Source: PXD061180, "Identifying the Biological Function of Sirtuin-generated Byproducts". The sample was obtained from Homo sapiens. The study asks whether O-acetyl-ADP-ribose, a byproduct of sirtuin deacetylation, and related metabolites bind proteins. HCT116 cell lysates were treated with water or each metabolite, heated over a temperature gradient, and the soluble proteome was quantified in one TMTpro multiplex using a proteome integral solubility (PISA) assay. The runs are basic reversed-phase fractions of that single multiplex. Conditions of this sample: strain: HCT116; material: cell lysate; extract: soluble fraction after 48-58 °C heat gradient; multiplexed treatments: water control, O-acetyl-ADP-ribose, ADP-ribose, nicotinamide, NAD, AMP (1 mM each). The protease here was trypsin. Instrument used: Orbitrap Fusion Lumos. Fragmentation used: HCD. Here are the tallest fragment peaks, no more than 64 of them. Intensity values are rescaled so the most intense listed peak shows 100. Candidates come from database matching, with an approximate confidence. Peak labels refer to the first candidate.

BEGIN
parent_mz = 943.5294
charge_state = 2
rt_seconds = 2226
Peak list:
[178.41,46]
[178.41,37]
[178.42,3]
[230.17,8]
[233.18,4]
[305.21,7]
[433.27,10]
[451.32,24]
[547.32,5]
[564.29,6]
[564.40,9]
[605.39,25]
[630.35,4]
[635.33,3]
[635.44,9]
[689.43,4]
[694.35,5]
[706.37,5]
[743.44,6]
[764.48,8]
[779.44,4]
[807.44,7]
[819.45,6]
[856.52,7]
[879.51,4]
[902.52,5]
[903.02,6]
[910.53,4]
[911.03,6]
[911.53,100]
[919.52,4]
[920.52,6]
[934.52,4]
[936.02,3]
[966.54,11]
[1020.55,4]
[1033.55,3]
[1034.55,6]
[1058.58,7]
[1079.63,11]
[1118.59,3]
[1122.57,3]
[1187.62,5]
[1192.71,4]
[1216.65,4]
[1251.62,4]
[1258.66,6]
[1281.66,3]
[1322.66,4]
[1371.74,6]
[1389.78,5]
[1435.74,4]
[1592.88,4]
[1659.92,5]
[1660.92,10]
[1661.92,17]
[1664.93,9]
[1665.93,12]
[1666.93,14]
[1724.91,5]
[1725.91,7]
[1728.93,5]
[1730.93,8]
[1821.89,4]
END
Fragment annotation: [(305.21, "intact tag"), (433.27, "b1"), (451.32, "y1"), (547.32, "b2"), (564.40, "y2"), (630.35, "b3-CH4SO"), (635.44, "y3"), (694.35, "b3"), (743.44, "b4-CH4SO"), (764.48, "y4"), (779.44, "a4"), (807.44, "b4"), (856.52, "b5-CH4SO"), (879.51, "y5"), (911.53, "parent-CH4SO++"), (920.52, "b5"), (934.52, "parent-H2O++"), (966.54, "y6"), (1058.58, "b7-CH4SO"), (1079.63, "y7"), (1122.57, "b7"), (1187.62, "b8-CH4SO"), (1192.71, "y8"), (1251.62, "b8"), (1258.66, "b9-CH4SO"), (1322.66, "b9"), (1371.74, "b10-CH4SO"), (1389.78, "y10-CH4SO"), (1435.74, "b10")]
Proposed peptide: [+304.2071]-QNM[+15.9949]ILSDEAIK[+304.2071]
Estimated confidence: near certain
PTMs: a TMTpro tag on the N-terminus, oxidation on M3 and a TMTpro tag on K11; Chemical formula: C69[13C]14H142N16[15N]4O26S; Monoisotopic mass: 1885.0476 Da; Mass error: -1.8 ppm; Precursor neutral mass: 1885.044 Da